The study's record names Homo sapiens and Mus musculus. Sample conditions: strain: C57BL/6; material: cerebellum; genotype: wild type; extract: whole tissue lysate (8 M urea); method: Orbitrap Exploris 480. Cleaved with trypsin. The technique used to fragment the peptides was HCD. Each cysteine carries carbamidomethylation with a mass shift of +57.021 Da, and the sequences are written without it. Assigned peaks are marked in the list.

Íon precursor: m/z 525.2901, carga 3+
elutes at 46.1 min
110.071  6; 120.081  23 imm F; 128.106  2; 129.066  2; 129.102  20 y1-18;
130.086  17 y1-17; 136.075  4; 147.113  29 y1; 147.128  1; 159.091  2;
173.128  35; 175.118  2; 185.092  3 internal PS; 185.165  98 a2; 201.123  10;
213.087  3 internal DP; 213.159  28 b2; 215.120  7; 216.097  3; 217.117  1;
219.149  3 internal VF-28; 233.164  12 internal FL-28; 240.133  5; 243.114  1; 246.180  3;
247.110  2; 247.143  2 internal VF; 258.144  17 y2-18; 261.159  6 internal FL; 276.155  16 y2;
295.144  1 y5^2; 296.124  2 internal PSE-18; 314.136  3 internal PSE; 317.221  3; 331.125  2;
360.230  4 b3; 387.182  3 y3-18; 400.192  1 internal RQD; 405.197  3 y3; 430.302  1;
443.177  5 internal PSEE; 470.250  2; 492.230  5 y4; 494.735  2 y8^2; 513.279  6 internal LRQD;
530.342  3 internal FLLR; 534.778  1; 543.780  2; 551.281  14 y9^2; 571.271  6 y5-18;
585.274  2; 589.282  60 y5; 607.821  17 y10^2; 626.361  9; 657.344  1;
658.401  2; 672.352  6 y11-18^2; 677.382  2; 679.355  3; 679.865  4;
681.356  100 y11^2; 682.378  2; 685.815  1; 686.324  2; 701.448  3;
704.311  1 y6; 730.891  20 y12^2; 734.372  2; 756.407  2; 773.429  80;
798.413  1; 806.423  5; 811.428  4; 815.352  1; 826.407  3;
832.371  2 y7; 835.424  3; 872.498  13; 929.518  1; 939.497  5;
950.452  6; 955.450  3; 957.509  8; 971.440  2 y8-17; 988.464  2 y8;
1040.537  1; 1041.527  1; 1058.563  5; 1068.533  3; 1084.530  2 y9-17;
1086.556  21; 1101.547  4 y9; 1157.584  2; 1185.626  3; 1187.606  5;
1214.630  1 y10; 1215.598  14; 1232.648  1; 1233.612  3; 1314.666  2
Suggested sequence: LVFLLRQDPSEEK [99%]
Monoisotopic mass: 1572.8512 Da
Precursor error: -1.7 ppm
Intensity explained: 63%
Backbone bonds with an ion: 12 of 12
Source protein: Calsyntenin-1 (Clstn1, Q9EPL2)
Protein's organism: Mus musculus
Observed mass: 1572.848 Da